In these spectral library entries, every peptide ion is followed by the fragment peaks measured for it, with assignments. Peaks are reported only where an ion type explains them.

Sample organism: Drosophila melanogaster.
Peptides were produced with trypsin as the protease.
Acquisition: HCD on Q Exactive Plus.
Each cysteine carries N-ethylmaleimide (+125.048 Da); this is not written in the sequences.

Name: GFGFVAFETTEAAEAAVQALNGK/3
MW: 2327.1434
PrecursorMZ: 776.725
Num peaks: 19
177.1026 48 a(2)
204.1347 75 y(2)
262.1187 41 b(3)
272.1247 38 int EAA
299.1719 36 int AVQ
318.1783 60 y(3)
381.1923 46 a(4)
409.1881 43 b(4)
431.2625 42 y(4)
502.2989 73 y(5)
508.2579 42 b(5)
579.2906 39 b(6)
613.3311 51 y(6)-NH3
630.3580 58 y(6)
729.4278 88 y(7)
800.4627 100 y(8)
871.5036 64 y(9)
1186.5369 41 b(11)
1257.5852 36 b(12)
Assignment confidence: 99%

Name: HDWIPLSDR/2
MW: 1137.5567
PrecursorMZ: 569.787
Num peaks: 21
86.0971 37 imm(L/I)
110.0718 100 imm(H)
159.0918 5 imm(W)
173.1287 14 int LS-CO
175.1192 23 y(1)
201.1234 6 int LS
225.0988 2 a(2)
235.0829 5 b(2)-H2O
253.0933 82 b(2)
302.1136 4 int DW
421.1618 9 b(3)-H2O
439.1728 28 b(3)
524.2628 8 a(4)
534.2462 2 b(4)-H2O
552.2570 26 b(4)
560.7807 19 precursor-H2O++
587.3152 73 y(5)
700.3990 21 y(6)
886.4785 59 y(7)
964.4537 3 b(8)
1001.5054 38 y(8)
Assignment confidence: 99%

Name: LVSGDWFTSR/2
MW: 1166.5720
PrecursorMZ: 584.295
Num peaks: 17
86.0972 83 imm(L/I)
120.0812 7 imm(F)
159.0919 4 imm(W)
175.1191 4 y(1)
185.1651 100 a(2)
187.1078 3 int VS
213.1600 34 b(2)
300.1918 4 b(3)
363.1990 6 y(3)
510.2675 9 y(4)
575.2893 3 precursor-H2O++
696.3476 13 y(5)
811.3719 5 y(6)
868.3954 10 y(7)
937.4140 2 y(8)-H2O
955.4274 90 y(8)
1054.4948 5 y(9)
Assignment confidence: 99%